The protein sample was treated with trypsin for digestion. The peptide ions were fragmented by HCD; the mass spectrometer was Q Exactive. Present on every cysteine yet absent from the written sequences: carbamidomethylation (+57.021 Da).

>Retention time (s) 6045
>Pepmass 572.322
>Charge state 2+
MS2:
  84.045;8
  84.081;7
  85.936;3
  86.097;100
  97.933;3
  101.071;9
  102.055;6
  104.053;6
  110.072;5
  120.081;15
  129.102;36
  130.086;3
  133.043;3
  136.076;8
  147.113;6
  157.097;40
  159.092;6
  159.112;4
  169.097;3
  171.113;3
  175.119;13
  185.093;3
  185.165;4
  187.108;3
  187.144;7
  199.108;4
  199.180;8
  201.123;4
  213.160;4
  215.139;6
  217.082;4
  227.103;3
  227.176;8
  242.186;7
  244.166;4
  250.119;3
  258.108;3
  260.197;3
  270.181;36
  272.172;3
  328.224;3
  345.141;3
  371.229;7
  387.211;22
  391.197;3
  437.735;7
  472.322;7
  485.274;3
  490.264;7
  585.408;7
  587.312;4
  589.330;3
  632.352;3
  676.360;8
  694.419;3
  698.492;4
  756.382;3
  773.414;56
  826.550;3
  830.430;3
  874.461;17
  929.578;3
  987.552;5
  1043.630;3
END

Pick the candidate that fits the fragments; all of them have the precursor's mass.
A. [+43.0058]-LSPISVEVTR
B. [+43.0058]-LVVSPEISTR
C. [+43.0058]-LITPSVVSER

C

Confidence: 90%
Peak annotations:
84.045 → immonium E-H2O
86.097 → immonium L/I
102.055 → immonium E
129.102 → a1
157.097 → b1
159.112 → int SV-CO
169.097 → int SV-H2O
171.113 → int TP-CO
175.119 → y1
185.093 → int PS
187.108 → int SV
187.144 → int IT-CO
199.108 → int TP
215.139 → int IT
217.082 → int SE
242.186 → a2
270.181 → b2
371.229 → b3
387.211 → y7++
391.197 → y3
437.735 → y8++
485.274 → y9-H2O++
490.264 → y4
589.330 → y5
676.360 → y6
756.382 → y7-NH3
773.414 → y7
874.461 → y8
987.552 → y9